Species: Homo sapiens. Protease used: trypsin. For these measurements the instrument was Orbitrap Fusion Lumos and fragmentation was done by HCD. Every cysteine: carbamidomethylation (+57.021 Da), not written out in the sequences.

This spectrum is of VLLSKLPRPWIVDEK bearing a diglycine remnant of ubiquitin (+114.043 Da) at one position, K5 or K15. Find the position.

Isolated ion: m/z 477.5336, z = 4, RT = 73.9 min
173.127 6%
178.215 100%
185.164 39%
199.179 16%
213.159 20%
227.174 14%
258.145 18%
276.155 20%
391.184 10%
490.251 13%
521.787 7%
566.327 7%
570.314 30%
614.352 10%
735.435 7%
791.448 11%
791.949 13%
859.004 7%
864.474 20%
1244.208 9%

K5 accounts for y2 at 276.155, y4 at 490.251 and y9²⁺ at 570.314, which K15 cannot do. VLLSK(gg)LPRPWIVDEK, modified at K5.

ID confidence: high, 99%
Assignments:
* 185.164 = a2
* 199.179 = internal LL-CO
* 213.159 = b2
* 227.174 = internal LL
* 258.145 = y2-H2O
* 276.155 = y2
* 391.184 = y3
* 490.251 = y4
* 521.787 = y8²⁺
* 570.314 = y9²⁺
* 791.448 = y12²⁺
* 791.949 = y12²⁺ iso1